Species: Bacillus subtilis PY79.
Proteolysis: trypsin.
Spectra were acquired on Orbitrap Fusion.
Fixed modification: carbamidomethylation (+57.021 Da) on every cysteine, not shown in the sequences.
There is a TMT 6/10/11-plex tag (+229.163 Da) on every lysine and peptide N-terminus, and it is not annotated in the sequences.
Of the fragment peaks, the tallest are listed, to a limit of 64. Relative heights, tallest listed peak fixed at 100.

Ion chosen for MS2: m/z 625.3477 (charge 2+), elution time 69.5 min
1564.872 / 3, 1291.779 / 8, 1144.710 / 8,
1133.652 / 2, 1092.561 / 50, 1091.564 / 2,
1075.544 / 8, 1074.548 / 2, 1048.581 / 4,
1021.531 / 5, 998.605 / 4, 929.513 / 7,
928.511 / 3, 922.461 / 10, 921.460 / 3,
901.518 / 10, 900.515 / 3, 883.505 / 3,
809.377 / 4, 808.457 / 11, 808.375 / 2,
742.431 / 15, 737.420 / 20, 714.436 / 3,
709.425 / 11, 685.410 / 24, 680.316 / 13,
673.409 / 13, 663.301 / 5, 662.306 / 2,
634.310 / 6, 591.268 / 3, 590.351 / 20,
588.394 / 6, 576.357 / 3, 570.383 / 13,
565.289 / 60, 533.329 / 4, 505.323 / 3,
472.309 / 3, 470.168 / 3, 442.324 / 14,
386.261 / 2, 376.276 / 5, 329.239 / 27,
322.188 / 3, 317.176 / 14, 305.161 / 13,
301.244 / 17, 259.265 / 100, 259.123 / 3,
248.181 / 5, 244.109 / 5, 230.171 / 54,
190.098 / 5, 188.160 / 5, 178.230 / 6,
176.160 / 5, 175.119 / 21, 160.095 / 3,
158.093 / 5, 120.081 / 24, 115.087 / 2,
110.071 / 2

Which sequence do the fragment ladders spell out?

The neutral mass of the precursor (m/z 625.3477, 2+) is 1248.681 Da.

Stepping through the y ions from the C-terminus, beginning from water plus a proton (19.018):
y1 175.119: +156.101 = R
y2 322.188: +147.069 = F
y4 565.289: +243.101 = a gap, perhaps D + Q, or E + N, or G + W
y5 680.316: +115.027 = possibly D
y6 808.375: +128.059 = Q
y7 921.460: +113.085 = L/I
End of the y ladder to MH+: 328.23 = V with the terminal +229.16

b fragments, read from the N-terminus, starting with one proton (1.007):
b1 329.239: +328.232 = V with the terminal +229.16
b2 442.324: +113.085 = L/I
b3 570.383: +128.059 = Q
b4 685.410: +115.027 = possibly D
b5 742.431: +57.021 = G
b6 928.511: +186.080 = W
What remains between the final b ion and the whole peptide (MH+, less water)? 303.17 = a gap, perhaps F + R

Partial sequence: VLQ[gap 115.027]GWFR. L is written for L/I.

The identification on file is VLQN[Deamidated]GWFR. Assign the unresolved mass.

The gap of 115.027 is N[Deamidated], calculated 115.027.
The peptide's calculated mass is 1248.682 Da.

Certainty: 0.99
Explained peaks: 175.119: y1 +R, 322.188: y2 +F, 565.289: y4 +GW, 680.316: y5 +N[Deamidated], 808.375: y6 +Q, 921.460: y7 +L, 329.239: b1 +V, 442.324: b2 +L, 570.383: b3 +Q, 685.410: b4 +N[Deamidated], 742.431: b5 +G, 928.511: b6 +W, 158.093: y1-NH3, 305.161: y2-NH3, 301.244: a1, 714.436: a5, 900.515: a6, 120.081: Imm-F, 230.171: intact tag